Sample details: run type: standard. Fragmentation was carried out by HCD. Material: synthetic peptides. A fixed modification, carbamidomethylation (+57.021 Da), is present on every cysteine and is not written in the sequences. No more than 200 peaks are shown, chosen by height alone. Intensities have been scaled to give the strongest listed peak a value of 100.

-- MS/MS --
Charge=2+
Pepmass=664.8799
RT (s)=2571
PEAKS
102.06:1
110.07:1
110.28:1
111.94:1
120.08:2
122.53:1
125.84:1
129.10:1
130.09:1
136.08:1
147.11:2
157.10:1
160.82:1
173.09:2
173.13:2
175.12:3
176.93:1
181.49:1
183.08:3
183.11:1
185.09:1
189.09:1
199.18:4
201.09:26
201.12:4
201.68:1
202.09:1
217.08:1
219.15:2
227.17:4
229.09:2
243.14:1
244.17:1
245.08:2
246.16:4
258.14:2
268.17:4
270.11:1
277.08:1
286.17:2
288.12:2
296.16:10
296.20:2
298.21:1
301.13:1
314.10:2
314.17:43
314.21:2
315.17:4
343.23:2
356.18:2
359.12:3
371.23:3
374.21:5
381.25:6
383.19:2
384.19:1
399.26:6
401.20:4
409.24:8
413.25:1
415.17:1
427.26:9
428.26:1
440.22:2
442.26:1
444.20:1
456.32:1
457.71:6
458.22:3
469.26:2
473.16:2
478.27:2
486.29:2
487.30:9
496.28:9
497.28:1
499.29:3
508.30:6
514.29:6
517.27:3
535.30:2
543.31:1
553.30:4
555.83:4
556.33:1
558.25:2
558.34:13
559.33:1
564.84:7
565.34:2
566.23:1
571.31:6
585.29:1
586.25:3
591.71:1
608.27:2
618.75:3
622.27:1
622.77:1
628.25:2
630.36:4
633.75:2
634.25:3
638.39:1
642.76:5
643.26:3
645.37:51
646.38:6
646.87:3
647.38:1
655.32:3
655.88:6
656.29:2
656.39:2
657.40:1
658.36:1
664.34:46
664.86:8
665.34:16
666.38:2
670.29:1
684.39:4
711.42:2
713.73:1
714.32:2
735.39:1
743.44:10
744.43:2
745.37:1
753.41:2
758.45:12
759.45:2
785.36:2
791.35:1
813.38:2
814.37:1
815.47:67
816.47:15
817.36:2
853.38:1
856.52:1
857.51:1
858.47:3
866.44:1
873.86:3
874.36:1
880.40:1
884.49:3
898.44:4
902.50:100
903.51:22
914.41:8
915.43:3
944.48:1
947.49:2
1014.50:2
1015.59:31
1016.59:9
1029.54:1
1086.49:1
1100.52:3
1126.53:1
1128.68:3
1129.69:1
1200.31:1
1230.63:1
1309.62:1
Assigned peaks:
a1: 102.06
a2: 173.09
internal LS-CO: 173.13
y1: 175.12
b2-H2O: 183.08
internal LS-H2O: 183.11
internal LL-CO: 199.18
b2: 201.09
internal LS: 201.12
b2 isotope: 202.09
internal LL: 227.17
y2: 246.16
internal LSG: 258.14
a3: 286.17
b3-H2O: 296.16
internal LLS-H2O: 296.20
internal ALL: 298.21
b3: 314.17
internal LLS: 314.21
b3 isotope: 315.17
internal LLSG: 371.23
y3: 374.21
a4: 399.26
b4-H2O: 409.24
b4: 427.26
b4 isotope: 428.26
a5: 486.29
y4: 487.30
b5-H2O: 496.28
b5-H2O isotope: 497.28
y10-H2O^2+: 499.29
y10^2+: 508.30
b5: 514.29
b6-H2O: 553.30
y11-H2O^2+: 555.83
y11-H2O^2+ isotope: 556.33
y5: 558.34
y11^2+: 564.84
y11^2+ isotope: 565.34
b6: 571.31
y6: 645.37
y6 isotope: 646.38
y6 2nd isotope: 647.38
a7: 656.39
a7 isotope: 657.40
b7: 684.39
b8-H2O: 753.41
y7: 758.45
y7 isotope: 759.45
y8: 815.47
y8 isotope: 816.47
y9-H2O: 884.49
y9: 902.50
y9 isotope: 903.51
y10: 1015.59
y10 isotope: 1016.59
y11: 1128.68
y11 isotope: 1129.69
Rank 1: EALLSGISALQAR, confident
Modifications: none; Elemental formula: C57H101N17O19; Mass error: -0.5 ppm; Matched intensity: 67%